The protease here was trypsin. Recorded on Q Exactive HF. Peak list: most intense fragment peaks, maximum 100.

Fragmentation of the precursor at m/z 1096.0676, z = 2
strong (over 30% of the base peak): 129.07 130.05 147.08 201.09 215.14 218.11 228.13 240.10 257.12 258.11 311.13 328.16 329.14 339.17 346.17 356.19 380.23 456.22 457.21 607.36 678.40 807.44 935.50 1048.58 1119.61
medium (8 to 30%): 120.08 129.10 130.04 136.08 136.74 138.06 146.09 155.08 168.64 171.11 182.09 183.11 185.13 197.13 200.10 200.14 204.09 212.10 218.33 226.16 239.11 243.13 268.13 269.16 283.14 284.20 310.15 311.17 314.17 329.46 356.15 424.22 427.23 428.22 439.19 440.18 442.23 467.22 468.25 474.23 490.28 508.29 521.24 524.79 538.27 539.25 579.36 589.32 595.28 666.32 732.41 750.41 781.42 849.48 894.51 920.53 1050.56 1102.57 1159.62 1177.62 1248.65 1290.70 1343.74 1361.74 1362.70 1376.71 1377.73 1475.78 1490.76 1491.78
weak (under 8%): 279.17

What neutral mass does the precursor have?
2190.121 Da, which is the difference m/z − 1.00728 multiplied by 2.

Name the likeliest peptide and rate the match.
ELPGPKQVAEQLAEQVQQAQ
Estimated confidence: very likely

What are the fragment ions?
m/z 147.08: y1
m/z 218.11: y2
m/z 346.17: y3
m/z 474.23: y4
m/z 243.13: b2
m/z 750.41: b7
m/z 849.48: b8
m/z 920.53: b9
m/z 1177.62: b11
m/z 589.32: b11(2+)
m/z 1290.70: b12
m/z 1361.74: b13
m/z 1490.76: b14
m/z 129.07: y1-18
m/z 130.05: y1-17
m/z 200.10: y2-18
m/z 201.09: y2-17
m/z 328.16: y3-18
m/z 329.14: y3-17
m/z 456.22: y4-18
m/z 457.21: y4-17
m/z 732.41: b7-18
m/z 1159.62: b11-18
m/z 1343.74: b13-18
m/z 215.14: a2
m/z 314.17: internal LAE
m/z 356.19: internal QVQ
m/z 380.23: internal PGPK
m/z 427.23: internal VQQA
m/z 428.22: internal QVAE
m/z 442.23: internal AEQL
m/z 607.36: internal PGPKQV

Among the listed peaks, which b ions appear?
b2, b7, b8, b9, b11, b12, b13 and b14.

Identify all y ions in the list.
y1, y2, y3 and y4.

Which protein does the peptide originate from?
Uncharacterized protein (ALT_7902, A0AAN4TDK9, Aspergillus lentulus), residues 188 to 207 (not unique: other genes encoding it, 2).